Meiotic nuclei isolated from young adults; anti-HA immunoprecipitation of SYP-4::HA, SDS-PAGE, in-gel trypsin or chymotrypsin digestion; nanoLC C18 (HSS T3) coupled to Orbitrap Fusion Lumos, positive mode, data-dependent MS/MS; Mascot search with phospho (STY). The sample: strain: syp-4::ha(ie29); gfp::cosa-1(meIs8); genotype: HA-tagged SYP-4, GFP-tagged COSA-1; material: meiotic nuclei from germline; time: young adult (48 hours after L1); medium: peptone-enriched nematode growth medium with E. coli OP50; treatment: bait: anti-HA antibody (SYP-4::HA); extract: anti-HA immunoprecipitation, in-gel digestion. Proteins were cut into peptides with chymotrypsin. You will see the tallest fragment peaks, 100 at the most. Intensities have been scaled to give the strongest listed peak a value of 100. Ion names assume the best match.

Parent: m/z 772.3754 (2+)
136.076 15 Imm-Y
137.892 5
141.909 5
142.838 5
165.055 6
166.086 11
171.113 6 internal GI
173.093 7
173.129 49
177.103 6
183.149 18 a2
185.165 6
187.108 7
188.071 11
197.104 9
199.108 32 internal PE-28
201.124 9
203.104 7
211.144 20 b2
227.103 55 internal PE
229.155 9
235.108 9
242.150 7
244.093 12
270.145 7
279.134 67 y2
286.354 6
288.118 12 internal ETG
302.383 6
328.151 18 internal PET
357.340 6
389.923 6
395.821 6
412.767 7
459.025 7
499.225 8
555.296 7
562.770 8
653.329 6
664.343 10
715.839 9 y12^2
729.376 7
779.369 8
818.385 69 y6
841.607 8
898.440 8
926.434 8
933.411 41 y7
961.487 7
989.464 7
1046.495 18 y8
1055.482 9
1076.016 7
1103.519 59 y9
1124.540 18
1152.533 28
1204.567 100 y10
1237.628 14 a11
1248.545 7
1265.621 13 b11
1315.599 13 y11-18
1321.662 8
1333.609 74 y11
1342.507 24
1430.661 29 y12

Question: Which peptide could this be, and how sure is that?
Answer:
* IPETGIDGRYYPY (99%)